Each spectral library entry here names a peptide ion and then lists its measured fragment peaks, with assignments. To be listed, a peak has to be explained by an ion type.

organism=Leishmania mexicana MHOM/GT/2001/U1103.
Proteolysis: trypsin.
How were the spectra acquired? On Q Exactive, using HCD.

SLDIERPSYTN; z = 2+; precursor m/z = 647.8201
Peak: 185.09 / 0.184 (int(PS))
Peak: 201.12 / 1.000 (b2)
Peak: 216.10 / 0.052 (y2-H2O)
Peak: 217.08 / 0.109 (y2-NH3)
Peak: 229.12 / 0.257 (int(LD))
Peak: 234.11 / 0.271 (y2)
Peak: 298.14 / 0.085 (b3-H2O)
Peak: 316.15 / 0.581 (b3)
Peak: 399.24 / 0.054 (int(IER))
Peak: 449.20 / 0.061 (int(PSYT))
Peak: 514.26 / 0.186 (int(DIER))
Peak: 581.26 / 0.076 (y5)
Peak: 714.38 / 0.232 (b6)
Peak: 719.35 / 0.058 (y6-H2O)
Peak: 720.34 / 0.199 (y6-NH3)
Peak: 737.36 / 0.234 (y6)
Peak: 848.40 / 0.080 (y7-H2O)
Peak: 849.37 / 0.213 (y7-NH3)
Peak: 866.39 / 0.480 (y7)
Peak: 962.46 / 0.344 (y8-NH3)
Peak: 979.48 / 0.344 (y8)
Peak: 1061.52 / 0.185 (b9)
Peak: 1076.50 / 0.070 (y9-H2O)
Peak: 1077.48 / 0.588 (y9-NH3)
Peak: 1094.51 / 0.972 (y9)
Estimated confidence: high, 99%